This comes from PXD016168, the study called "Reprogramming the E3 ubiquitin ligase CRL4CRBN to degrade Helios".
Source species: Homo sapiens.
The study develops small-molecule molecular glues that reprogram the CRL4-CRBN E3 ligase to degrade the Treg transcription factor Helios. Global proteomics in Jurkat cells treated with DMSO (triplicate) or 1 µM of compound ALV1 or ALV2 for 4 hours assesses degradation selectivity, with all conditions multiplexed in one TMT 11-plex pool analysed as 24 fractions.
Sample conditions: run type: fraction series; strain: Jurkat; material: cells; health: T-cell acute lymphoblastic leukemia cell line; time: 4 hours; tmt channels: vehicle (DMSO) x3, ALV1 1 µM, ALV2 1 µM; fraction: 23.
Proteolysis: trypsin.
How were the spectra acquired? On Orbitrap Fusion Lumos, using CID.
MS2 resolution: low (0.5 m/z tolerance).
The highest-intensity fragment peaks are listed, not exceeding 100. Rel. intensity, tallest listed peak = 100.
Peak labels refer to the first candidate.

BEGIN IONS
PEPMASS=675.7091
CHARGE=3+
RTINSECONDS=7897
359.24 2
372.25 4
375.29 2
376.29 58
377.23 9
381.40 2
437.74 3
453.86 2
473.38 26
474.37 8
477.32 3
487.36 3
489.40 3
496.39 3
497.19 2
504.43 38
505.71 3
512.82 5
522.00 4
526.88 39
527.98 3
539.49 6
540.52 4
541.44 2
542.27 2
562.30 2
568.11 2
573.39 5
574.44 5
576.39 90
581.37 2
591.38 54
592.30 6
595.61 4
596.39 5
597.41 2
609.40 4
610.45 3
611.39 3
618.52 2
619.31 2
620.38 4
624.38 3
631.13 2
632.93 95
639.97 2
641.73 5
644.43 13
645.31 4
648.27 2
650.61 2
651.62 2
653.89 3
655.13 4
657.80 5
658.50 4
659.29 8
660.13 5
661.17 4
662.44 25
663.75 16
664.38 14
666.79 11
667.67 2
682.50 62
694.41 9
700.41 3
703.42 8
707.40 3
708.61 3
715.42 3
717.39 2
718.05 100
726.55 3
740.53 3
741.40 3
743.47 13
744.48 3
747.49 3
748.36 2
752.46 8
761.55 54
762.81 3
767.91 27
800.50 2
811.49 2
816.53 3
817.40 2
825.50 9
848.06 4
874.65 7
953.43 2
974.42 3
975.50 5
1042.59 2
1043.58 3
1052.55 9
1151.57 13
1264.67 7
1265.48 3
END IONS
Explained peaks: 376.29 y1 +K(tmt), 504.43 y2 +Q, 591.38 y3 +S, 662.44 y4 +A, 874.65 y6 +IV, 658.50 y10^2+, 767.91 y12^2+ +M(ox)A, 953.43 b6, 1052.55 b7 +V, 526.88 b7^2+, 1151.57 b8 +V, 576.39 b8^2+, 1264.67 b9 +I, 632.93 b9^2+, 682.50 b10^2+ +V, 718.05 b11^2+ +A, 359.24 y1-NH3, 573.39 y3-H2O, 644.43 y4-H2O, 743.47 y5-H2O, 761.55 y5 or b12^2+, 592.30 y3 isotope, 645.31 y4-H2O isotope, 1265.48 b9 isotope
Rank 1: (tmt)-FDM(ox)AENVVIVASQK(tmt)
Certainty: 0.99
Theoretical neutral mass: 2024.1018 Da
Error: +1.8 ppm
Backbone bonds with an ion: 10 of 13
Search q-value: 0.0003
Taxon: Homo sapiens
Observed mass: 2024.105 Da
Order not shown by the fragments: F1-D2, M3-A4, E5-N6